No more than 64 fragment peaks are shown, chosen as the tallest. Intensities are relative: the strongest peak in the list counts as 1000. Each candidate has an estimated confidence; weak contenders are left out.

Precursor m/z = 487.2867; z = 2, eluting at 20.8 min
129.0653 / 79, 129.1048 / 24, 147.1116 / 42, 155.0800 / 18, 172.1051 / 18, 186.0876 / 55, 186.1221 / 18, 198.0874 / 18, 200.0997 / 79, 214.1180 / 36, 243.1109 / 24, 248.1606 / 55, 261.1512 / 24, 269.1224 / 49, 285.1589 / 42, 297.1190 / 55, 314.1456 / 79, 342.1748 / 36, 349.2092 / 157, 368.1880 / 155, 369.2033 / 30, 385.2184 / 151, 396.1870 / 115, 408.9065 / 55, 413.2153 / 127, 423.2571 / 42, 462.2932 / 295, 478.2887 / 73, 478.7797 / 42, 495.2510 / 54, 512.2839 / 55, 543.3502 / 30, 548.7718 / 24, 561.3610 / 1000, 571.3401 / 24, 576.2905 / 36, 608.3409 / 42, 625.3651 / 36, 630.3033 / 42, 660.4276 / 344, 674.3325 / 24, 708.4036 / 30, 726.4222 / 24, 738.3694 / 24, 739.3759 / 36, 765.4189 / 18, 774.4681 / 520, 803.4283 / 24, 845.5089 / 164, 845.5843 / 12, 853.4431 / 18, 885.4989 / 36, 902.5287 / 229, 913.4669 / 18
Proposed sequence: AGANVVLTTK, probability 0.99
Error: -1.6 ppm
Explained intensity: 85%
Bonds covered: 9 of 9
Observed mass: 972.559 Da
Residues whose order the peaks leave open: none
Annotated peaks: 129.0653: b2, 147.1116: y1, 172.1051: a3, 186.0876: int. AN, 186.1221: int. NV-CO, 200.0997: b3, 214.1180: int. NV, 243.1109: int. GAN, 248.1606: y2, 297.1190: b4-NH3, 314.1456: b4, 342.1748: int. GANV, 349.2092: y3, 385.2184: a5, 396.1870: b5-NH3, 413.2153: b5, 423.2571: y8^2, 462.2932: y4, 478.2887: parent-H2O^2, 478.7797: parent-NH3^2, 495.2510: b6-NH3, 512.2839: b6, 543.3502: y5-H2O, 561.3610: y5, 608.3409: b7-NH3, 625.3651: b7, 660.4276: y6, 708.4036: b8-H2O, 726.4222: b8, 774.4681: y7, 845.5089: y8, 885.4989: y9-NH3, 902.5287: y9

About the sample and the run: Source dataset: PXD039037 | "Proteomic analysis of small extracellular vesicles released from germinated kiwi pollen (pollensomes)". The sample was taken from Actinidia chinensis. Conditions of this sample: material: extracellular vesicles from pollen; treatment: germinated pollen; medium: germination medium (10% sucrose, boric acid, calcium nitrate). The peptides result from digestion with trypsin. Spectra were acquired on TripleTOF 6600.